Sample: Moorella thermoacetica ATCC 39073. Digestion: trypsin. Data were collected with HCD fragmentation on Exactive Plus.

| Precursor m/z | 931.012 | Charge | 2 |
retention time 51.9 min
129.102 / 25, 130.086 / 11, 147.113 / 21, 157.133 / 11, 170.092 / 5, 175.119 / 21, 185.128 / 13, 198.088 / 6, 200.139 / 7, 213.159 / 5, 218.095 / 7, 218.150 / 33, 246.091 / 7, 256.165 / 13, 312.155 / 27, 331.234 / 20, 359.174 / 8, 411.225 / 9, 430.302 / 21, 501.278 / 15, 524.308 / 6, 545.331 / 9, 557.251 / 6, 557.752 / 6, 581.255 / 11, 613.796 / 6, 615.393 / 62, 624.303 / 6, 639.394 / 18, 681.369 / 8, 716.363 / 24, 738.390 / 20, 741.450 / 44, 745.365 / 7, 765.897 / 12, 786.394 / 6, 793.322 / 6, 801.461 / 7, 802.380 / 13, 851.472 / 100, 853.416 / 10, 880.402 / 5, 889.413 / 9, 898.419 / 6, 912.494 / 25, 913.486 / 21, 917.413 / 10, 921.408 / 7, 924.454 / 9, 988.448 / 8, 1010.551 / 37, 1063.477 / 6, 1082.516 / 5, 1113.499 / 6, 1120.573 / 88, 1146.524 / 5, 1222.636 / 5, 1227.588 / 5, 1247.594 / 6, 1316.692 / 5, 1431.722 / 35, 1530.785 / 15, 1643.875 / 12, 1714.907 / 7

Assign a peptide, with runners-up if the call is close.
- ALALNRPDPGDPVDVLAK (prob. 0.99)

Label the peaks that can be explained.
| m/z | ion |
|---|---|
| 129.102 | y1-H2O |
| 130.086 | y1-NH3 |
| 147.113 | y1 |
| 157.133 | a2 |
| 185.128 | b2 |
| 200.139 | y2-H2O |
| 213.159 | int VL |
| 218.150 | y2 |
| 256.165 | b3 |
| 312.155 | int DPV |
| 331.234 | y3 |
| 411.225 | int PVDV |
| 430.302 | y4 |
| 524.308 | int PVDVL |
| 545.331 | y5 |
| 581.255 | int PGDPVD |
| 639.394 | b6 |
| 716.363 | b14++ |
| 741.450 | y7 |
| 765.897 | b15++ |
| 851.472 | b8 |
| 1010.551 | y10 |
| 1120.573 | b11 |
| 1222.636 | y12 |
| 1316.692 | b13 |
| 1431.722 | b14 |
| 1530.785 | b15 |
| 1643.875 | b16 |
| 1714.907 | b17 |

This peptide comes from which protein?
Nicotinate-nucleotide--dimethylbenzimidazole phosphoribosyltransferase (cobT, Q2RHR6), residues 226 to 243; the same sequence is also encoded elsewhere (other genes: 2).